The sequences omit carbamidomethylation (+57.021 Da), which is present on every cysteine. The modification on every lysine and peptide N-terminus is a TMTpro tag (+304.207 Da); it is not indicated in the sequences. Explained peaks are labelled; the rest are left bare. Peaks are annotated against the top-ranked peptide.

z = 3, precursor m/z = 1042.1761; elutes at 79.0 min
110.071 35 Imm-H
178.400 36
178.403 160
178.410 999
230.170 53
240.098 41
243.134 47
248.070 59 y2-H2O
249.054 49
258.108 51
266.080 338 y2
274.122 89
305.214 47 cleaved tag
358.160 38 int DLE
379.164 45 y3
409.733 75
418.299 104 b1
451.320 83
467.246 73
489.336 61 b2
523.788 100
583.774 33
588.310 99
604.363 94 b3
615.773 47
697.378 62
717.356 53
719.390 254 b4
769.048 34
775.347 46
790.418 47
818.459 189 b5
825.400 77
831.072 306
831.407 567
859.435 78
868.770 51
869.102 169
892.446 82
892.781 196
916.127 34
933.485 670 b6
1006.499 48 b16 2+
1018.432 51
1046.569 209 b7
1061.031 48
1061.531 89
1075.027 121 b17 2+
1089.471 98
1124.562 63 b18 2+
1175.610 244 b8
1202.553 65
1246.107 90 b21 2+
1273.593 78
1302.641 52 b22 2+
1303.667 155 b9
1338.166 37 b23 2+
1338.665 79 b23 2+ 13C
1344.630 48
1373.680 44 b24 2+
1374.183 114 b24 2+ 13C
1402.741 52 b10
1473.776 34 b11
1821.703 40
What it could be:
- LADDVDLEQVANETHGHVGADLAALCS (0.99)
Modifications: only the fixed ones
Error: -1.2 ppm
Bonds covered: 19 of 26
From protein: Transitional endoplasmic reticulum ATPase (VCP, P55072)
Taxon: Homo sapiens
Peptide ends: one end was not made by the enzyme
Stretches of unproven order: N12-G16, G19-D21, C26-S27

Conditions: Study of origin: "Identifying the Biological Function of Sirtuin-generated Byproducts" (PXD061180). Organism: Homo sapiens. Experimental condition: strain: HCT116; material: cell lysate; extract: soluble fraction after 48-58 °C heat gradient; multiplexed treatments: water control, O-acetyl-ADP-ribose, ADP-ribose, nicotinamide, NAD, AMP (1 mM each). enzyme=trypsin. Instrument: Orbitrap Fusion Lumos, HCD.